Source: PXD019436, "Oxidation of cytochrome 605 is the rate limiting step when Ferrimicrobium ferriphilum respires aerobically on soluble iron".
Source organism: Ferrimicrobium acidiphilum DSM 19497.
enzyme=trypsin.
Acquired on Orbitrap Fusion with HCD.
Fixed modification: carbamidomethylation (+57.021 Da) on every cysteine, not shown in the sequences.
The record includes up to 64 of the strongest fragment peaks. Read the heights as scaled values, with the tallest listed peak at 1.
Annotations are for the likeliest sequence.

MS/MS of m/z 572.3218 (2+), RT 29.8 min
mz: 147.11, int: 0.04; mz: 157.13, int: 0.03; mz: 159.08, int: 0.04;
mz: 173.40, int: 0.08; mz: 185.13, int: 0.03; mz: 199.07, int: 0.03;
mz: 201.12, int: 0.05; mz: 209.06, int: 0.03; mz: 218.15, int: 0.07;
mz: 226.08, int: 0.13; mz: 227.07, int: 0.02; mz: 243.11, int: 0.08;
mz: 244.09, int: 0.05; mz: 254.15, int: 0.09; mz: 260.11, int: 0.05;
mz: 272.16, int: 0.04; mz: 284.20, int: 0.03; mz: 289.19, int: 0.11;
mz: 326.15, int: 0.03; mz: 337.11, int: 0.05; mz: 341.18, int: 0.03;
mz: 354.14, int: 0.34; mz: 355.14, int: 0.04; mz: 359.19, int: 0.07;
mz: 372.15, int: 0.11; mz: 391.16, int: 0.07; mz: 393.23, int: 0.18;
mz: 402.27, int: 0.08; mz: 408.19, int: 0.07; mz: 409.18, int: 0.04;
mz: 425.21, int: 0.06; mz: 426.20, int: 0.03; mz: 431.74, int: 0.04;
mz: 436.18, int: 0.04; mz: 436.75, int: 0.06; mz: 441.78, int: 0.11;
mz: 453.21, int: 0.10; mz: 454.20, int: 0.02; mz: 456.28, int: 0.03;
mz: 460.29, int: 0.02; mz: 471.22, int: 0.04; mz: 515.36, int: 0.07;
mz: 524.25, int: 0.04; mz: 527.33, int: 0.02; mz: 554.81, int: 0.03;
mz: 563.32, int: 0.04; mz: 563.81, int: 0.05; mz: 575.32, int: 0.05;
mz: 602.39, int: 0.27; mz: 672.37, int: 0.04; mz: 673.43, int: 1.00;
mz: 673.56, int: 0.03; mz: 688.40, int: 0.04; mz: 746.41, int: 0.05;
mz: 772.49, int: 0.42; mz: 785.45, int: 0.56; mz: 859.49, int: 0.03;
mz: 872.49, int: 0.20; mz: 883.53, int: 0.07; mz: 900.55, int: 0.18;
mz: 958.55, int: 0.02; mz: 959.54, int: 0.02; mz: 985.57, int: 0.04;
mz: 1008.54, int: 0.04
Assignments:
147.11	y1
218.15	y2
289.19	y3
402.27	y4
515.36	y5
602.39	y6
673.43	y7
772.49	y8
900.55	y9
244.09	b2
372.15	b3
471.22	b4
201.12	y2-NH3
272.16	y3-NH3
883.53	y9-NH3
441.78	y9-H2O++
226.08	b2-H2O
227.07	b2-NH3
354.14	b3-H2O
453.21	b4-H2O
524.25	b5-H2O
563.32	parent-H2O++
563.81	parent-NH3++
157.13	internal LA-CO
159.08	internal AS
185.13	internal LA
243.11	internal NQ
Top hit: ENQVASLLAAK [near certain]
Mods: none
Share of listed intensity explained: 60%
Bonds covered: 9 of 10
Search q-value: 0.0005
Source protein: Protein-export membrane protein SecF (secF, A0A0D8FY72)
Protein's organism: Ferrimicrobium acidiphilum
Precursor neutral mass: 1142.629 Da
Stretches of unproven order: E1-N2